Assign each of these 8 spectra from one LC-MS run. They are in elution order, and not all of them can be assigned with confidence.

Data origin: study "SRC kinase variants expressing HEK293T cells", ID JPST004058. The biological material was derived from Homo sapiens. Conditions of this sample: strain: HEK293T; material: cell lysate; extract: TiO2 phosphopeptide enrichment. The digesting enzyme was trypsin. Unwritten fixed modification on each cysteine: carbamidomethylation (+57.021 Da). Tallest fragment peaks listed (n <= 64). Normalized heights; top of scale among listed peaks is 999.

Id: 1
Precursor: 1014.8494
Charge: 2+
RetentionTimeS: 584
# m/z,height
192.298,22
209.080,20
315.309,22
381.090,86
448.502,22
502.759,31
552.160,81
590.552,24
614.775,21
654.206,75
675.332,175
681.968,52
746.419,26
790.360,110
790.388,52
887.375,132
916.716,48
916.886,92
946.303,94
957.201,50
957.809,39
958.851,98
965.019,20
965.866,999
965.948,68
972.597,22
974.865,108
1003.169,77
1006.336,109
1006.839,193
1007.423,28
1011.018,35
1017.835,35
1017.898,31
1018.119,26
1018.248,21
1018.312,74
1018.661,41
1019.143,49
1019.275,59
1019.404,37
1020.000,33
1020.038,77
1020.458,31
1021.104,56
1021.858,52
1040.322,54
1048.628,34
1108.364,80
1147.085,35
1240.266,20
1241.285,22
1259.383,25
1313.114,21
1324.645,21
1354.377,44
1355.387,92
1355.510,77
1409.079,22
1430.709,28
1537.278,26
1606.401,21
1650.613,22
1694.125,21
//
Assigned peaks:
- y_5+, 675.332
- y_6+, 790.360
- y_14++, 946.303
- b_2+, 381.090
- b_4+, 552.160
- b_10+, 1354.377
- y_7-H2O+, 887.375
- precursor-H3PO4++, 965.866
- precursor-NH3++, 1006.336
- precursor-NH3++ 13C, 1006.839
Hits:
* HY[+79.9663]NGEAY[+79.9663]EDDEHHPR, probability 0.90
Calculated monoisotopic mass: 2027.6837 Da | Protein's organism: Homo sapiens | Order not shown by the fragments: N3-G4, E5-D9, E11-R15

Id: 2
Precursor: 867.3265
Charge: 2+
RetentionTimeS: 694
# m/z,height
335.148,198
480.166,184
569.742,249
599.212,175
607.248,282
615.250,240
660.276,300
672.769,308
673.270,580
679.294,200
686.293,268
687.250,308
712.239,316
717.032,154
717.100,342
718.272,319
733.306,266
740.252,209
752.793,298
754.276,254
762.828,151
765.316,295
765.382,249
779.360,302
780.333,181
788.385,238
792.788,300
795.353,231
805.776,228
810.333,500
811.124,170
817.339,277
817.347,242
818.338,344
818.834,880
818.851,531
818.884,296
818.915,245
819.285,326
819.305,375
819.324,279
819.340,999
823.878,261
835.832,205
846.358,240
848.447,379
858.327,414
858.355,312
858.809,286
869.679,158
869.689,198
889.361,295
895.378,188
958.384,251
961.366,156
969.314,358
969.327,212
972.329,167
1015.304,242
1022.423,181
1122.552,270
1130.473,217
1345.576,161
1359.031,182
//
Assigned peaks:
- y_5+, 607.248
- y_7+, 765.316
- y_9+, 1022.423
- b_8+, 969.314
- y_6-H2O+, 660.276
- y_13-H3PO4++, 718.272
- b_9-H3PO4+, 958.384
- precursor-H3PO4++, 818.338
- precursor-H2O++, 858.327
- precursor-NH3++, 858.809
Hits:
* ISDS[+79.9663]NDQESANCDAK, probability 0.80
* IS[+79.9663]DSNDQESANCDAK, probability 0.05
* none of these, probability 0.15
These differ only in where the modification sits.
Protein's organism: Homo sapiens

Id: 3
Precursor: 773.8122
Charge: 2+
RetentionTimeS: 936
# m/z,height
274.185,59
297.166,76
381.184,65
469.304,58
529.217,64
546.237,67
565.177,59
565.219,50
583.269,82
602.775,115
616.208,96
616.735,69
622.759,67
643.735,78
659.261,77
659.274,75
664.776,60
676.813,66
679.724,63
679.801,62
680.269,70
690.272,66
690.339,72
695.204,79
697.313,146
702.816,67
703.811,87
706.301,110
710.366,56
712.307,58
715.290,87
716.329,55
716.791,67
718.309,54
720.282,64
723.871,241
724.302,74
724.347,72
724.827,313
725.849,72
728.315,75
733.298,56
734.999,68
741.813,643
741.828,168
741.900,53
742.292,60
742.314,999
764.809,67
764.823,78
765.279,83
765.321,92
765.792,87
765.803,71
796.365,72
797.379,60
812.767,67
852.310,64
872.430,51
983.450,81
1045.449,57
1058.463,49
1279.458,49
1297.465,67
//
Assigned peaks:
- y_3+, 565.177
- b_5+, 583.269
- b_6+, 697.313
- b_7+, 796.365
- y_10-NH3+, 1279.458
- b_6-NH3+, 680.269
- precursor-H3PO4++, 724.827
- precursor-CH4SO++, 741.813
- precursor-H2O++, 764.809
Hits:
* HIM[+15.9949]GQNVADY[+79.9663]M[+15.9949]R, probability 0.90
Calculated monoisotopic mass: 1545.6106 Da | Protein's organism: Homo sapiens | Order not shown by the fragments: H1-Q5, A8-D9, Y10-R12

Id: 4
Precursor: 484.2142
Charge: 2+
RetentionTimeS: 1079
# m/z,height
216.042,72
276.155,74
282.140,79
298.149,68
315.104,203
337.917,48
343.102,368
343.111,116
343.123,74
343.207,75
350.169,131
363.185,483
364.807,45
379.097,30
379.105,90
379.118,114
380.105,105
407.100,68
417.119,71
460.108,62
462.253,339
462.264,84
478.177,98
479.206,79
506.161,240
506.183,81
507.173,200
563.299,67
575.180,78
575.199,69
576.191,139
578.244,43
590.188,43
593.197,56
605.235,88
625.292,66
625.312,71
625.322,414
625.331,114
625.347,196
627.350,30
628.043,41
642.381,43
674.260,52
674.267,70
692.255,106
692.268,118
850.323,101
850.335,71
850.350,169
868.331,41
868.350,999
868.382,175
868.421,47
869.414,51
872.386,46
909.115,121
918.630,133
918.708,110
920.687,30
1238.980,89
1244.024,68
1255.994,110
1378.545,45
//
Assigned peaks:
- y_2+, 276.155
- y_3+, 363.185
- y_4+, 462.253
- y_5+, 625.322
- y_6+, 868.350
- b_2+, 343.102
- b_3+, 506.161
- b_4+, 605.235
- b_5+, 692.268
- y_6-H2O+, 850.335
- b_5-H2O+, 674.260
- a_3+, 478.177
- internal-YVS, 350.169
- internal-Y[+79.9663]Y-CO, 379.105
- internal-Y[+79.9663]Y, 407.100
- internal-Y[+79.9663]YVS, 593.197
- imm Y(ph), 216.042
Hits:
* VY[+79.9663]YVSEK, probability 0.99
Calculated monoisotopic mass: 966.4100 Da | Protein's organism: Homo sapiens | Order not shown by the fragments: E6-K7

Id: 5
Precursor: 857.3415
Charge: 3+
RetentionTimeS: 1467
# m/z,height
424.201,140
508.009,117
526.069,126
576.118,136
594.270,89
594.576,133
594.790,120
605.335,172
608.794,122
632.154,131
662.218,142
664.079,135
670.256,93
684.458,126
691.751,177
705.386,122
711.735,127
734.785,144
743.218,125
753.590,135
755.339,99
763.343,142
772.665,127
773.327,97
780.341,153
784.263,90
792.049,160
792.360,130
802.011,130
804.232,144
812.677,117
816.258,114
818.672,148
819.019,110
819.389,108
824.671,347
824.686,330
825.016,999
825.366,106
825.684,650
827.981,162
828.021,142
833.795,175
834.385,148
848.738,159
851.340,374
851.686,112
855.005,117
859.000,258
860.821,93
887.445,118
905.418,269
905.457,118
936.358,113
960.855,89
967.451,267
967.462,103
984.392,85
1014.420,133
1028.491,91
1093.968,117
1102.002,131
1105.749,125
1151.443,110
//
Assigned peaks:
- y_7+, 834.385
- y_8+, 905.418
- y_19++, 1093.968
- y_20+++, 772.665
- b_11++, 662.218
- b_12-H3PO4++, 670.256
- b_13-H3PO4++, 734.785
- precursor-H3PO4+++, 824.686
- precursor-H2O+++, 851.340
Hits:
* S[+79.9663]SESS[+79.9663]PNHSLHNEVADDSQLEK, probability 0.25
* S[+79.9663]SESSPNHS[+79.9663]LHNEVADDSQLEK, probability 0.15
* SS[+79.9663]ESS[+79.9663]PNHSLHNEVADDSQLEK, probability 0.15
* SSES[+79.9663]S[+79.9663]PNHSLHNEVADDSQLEK, probability 0.05
* none of these, probability 0.40
These differ only in where the modification sits.

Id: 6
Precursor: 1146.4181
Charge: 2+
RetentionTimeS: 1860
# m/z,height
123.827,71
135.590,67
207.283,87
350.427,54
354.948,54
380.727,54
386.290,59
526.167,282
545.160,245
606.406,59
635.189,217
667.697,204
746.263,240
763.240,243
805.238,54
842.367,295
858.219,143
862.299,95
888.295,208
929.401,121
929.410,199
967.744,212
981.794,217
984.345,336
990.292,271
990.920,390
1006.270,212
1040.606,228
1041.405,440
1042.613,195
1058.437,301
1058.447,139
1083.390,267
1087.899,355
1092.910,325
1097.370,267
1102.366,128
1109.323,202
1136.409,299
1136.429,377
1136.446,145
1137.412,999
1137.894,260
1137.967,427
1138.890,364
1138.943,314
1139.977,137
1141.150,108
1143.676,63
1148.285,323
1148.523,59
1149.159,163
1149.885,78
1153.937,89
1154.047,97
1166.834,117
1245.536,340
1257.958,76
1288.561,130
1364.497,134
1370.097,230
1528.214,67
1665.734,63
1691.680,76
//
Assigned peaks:
- y_6+, 842.367
- y_7+, 929.401
- y_8+, 1058.437
- b_5+, 635.189
- b_6+, 763.240
- b_7+, 1006.270
- y_8-NH3+, 1041.405
- precursor-H2O++, 1137.412
- precursor-NH3++, 1137.894
Hits:
* CAECNQY[+79.9663]LDESCTCFVR, probability 0.90
Calculated monoisotopic mass: 2290.8153 Da | Protein's organism: Homo sapiens | Order not shown by the fragments: C1-N5, L8-D9, C12-R17

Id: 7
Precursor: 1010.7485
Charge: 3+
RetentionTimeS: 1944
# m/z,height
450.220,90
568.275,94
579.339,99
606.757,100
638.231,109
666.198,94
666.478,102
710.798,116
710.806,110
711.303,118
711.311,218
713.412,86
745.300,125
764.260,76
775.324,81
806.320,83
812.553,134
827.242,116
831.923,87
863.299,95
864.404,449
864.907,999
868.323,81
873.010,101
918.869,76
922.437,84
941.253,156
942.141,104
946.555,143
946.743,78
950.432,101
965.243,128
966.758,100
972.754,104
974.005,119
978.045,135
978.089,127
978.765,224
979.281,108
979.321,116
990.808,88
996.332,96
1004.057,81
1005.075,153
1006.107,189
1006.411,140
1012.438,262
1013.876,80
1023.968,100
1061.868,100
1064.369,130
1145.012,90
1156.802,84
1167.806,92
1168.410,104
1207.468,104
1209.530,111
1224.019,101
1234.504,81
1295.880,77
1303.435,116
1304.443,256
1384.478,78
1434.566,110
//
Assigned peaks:
- y_9+, 950.432
- y_13++, 710.806
- y_16++, 864.404
- y_21++, 1145.012
- b_10+, 1303.435
- b_15++, 918.869
- precursor-H3PO4+++, 978.089
- precursor-NH3+++, 1005.075
- y_13++ 13C, 711.303
Hits:
* ERECS[+79.9663]PSS[+79.9663]PLPPLPEDEEGSEVTNSK, probability 0.40
* ERECS[+79.9663]PS[+79.9663]SPLPPLPEDEEGSEVTNSK, probability 0.10
* ERECSPS[+79.9663]S[+79.9663]PLPPLPEDEEGSEVTNSK, probability 0.05
* none of these, probability 0.45
These differ only in where the modification sits.

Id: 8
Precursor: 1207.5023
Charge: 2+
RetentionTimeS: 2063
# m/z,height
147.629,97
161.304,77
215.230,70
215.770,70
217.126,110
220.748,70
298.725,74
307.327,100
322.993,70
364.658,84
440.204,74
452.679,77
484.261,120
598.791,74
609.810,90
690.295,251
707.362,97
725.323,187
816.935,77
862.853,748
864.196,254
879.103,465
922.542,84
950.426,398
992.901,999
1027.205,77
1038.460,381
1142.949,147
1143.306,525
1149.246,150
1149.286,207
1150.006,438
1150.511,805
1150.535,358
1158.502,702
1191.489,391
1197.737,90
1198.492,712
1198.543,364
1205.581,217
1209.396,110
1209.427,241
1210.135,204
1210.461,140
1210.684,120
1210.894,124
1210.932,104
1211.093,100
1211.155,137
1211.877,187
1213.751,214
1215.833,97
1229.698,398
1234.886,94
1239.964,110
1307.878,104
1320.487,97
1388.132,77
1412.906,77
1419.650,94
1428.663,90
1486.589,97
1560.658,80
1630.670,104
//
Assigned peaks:
- y_6+, 725.323
- y_8+, 950.426
- y_10+, 1150.511
- y_14++, 862.853
- b_6+, 690.295
- precursor-H3PO4++, 1158.502
- precursor-H2O++, 1198.492
Hits:
* MLWGSDPY[+79.9663]PHAEPQQATT[+79.9663]PK, probability 0.30
* MLWGSDPY[+79.9663]PHAEPQQAT[+79.9663]TPK, probability 0.25
* none of these, probability 0.45
These differ only in where the modification sits.